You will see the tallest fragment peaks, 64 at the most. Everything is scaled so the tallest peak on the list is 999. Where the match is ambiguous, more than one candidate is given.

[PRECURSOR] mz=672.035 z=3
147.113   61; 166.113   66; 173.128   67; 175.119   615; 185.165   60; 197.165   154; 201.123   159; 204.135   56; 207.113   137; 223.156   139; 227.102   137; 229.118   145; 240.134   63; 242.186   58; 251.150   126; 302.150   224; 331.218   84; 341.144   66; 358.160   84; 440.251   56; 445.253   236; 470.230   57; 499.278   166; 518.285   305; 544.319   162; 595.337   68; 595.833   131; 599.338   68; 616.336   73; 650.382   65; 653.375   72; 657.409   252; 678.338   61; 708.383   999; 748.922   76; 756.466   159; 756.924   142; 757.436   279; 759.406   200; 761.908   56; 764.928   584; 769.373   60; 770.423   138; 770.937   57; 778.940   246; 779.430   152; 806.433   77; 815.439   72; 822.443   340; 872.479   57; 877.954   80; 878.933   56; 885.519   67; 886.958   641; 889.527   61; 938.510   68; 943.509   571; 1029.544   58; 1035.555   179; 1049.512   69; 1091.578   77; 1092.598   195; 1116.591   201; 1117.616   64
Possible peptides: {"KLEDLPENSVIGTSSLRR": "99%"}
Modified residues: none
Formula: C85H148N26O30
Theoretical neutral mass: 2013.0855 Da
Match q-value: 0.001
Observed mass: 2013.083 Da
Stretches of unproven order: P6-E7, N8-V10, I11-L16
Ions assigned: 175.119 y1 | 331.218 y2 | 166.113 y2²⁺ | 889.527 y8 | 595.337 y11²⁺ | 708.383 y13²⁺ | 764.928 y14²⁺ | 822.443 y15²⁺ | 886.958 y16²⁺ | 943.509 y17²⁺ | 242.186 b2 | 599.338 b5 | 759.406 y7-NH3 | 877.954 y16-H2O²⁺ | 173.128 SL-CO internal | 201.123 SL internal | 227.102 PE internal | 341.144 PEN internal | 358.160 LED internal
Probably mixed in: IDSGSEVIVGVNR/2 at m/z 672.86, with 229.118 b2 | 445.253 y4 | 544.319 y5 | 657.409 y6 | 885.519 y8

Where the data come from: The sample under study is from Dreissena polymorpha. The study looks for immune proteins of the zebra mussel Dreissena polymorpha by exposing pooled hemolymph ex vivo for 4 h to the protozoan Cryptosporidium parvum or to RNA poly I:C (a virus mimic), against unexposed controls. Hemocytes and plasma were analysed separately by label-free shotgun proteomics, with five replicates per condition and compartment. Protein cleavage by trypsin. Mass spectrometer used: Q Exactive HF.